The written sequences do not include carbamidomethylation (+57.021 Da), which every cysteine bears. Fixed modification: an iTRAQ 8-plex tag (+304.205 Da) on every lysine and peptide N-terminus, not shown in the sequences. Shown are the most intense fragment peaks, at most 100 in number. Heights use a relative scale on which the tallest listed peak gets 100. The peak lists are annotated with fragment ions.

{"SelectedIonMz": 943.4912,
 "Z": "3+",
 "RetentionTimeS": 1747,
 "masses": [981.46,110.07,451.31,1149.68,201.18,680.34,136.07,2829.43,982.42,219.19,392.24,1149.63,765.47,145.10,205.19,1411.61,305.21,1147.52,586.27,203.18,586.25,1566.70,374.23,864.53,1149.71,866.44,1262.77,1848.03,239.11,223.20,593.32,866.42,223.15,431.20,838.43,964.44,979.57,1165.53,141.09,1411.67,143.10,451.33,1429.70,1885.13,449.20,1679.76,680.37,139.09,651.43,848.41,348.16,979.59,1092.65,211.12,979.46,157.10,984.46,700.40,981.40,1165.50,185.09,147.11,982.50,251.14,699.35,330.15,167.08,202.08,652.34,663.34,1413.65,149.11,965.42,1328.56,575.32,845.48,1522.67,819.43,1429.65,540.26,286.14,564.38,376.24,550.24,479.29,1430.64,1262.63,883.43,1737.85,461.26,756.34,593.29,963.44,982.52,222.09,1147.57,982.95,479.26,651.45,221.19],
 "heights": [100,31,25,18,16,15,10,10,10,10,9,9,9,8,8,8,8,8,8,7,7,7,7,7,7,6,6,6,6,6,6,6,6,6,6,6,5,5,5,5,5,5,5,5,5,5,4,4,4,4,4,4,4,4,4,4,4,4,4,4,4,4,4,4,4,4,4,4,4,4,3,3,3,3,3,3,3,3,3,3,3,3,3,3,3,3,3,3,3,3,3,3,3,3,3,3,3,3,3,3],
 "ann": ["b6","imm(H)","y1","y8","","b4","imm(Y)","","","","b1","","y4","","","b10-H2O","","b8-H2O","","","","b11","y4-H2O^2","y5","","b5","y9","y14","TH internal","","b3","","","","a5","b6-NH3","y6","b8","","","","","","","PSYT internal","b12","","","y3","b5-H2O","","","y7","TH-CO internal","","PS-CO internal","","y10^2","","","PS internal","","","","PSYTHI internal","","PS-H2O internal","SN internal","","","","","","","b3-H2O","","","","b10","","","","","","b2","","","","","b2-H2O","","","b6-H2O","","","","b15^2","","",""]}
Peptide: SSNSWDPSYTHIGIDVNSIK (almost certain)
Modifications: only the fixed ones | Formula: C111[13C]14H194N32[15N]2O40 | Monoisotopic mass: 2827.4602 Da | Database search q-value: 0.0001 | Protein match: Legume lectin domain-containing protein (Ahy_A09g041451, A0A445BCT0) | Position in protein: 158-177 | Protein's organism: Arachis hypogaea | Observed mass: 2827.452 Da | Order not shown by the fragments: P7-S8, Y9-T10, S18-I19

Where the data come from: Species of origin: Arachis hypogaea. Conditions of this sample: run type: fraction series; material: shell; extract: high-pH reversed-phase peptide fraction; itraq channels: mixed treatment conditions. The digestion used trypsin. Analysis was carried out on TripleTOF 5600.